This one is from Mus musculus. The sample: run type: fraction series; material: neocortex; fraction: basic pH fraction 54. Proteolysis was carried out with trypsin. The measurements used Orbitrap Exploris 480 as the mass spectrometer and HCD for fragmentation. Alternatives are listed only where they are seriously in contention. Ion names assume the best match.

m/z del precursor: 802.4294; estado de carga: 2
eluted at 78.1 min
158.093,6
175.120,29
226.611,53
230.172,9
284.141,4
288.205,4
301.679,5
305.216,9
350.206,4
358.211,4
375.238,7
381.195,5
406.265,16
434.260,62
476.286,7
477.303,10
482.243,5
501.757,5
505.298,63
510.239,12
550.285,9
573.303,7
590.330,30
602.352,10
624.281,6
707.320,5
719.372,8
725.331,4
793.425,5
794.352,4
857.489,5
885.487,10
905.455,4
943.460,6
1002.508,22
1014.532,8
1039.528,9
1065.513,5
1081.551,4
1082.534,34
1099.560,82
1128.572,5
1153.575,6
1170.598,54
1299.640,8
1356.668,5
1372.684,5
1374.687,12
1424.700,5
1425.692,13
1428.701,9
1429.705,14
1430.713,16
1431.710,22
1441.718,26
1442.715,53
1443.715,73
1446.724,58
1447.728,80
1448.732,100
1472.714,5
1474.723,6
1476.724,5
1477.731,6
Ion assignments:
- 175.120: y1 +R
- 288.205: y2 +L
- 375.238: y3 +S
- 476.286: y4 +T
- 590.330: y5 +N
- 719.372: y6 +E
- 905.455: y7 +W
- 1002.508: y8 +P
- 501.757: y8²⁺
- 1099.560: y9 +P
- 550.285: y9²⁺
- 1170.598: y10 +A
- 434.260: b1 +[TMTpro]-E
- 505.298: b2 +A
- 602.352: b3 +P
- 885.487: b5 +PW
- 1014.532: b6 +E
- 1128.572: b7 +N
- 158.093: y1-NH3
- 358.211: y3-NH3
- 573.303: y5-NH3
- 1081.551: y9-H2O
- 1082.534: y9-NH3
- 1153.575: y10-NH3
- 406.265: a1
- 477.303: a2
- 857.489: a5
- 793.425: precursor-H2O²⁺
- 284.141: internal PW
- 381.195: internal PPW
- 510.239: internal PPWE
- 624.281: internal PPWEN
- 725.331: internal PPWENT
- 305.216: whole tag
Proposed peptides:
1) [TMTpro]-EAPPWENTSLR 0.99
Modified residues: a TMTpro tag on the N-terminus
Calculated monoisotopic mass: 1602.8327 Da
Mass error: +7.2 ppm
Matched intensity: 47%
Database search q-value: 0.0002
Taxon: Mus musculus
Order not shown by the fragments: none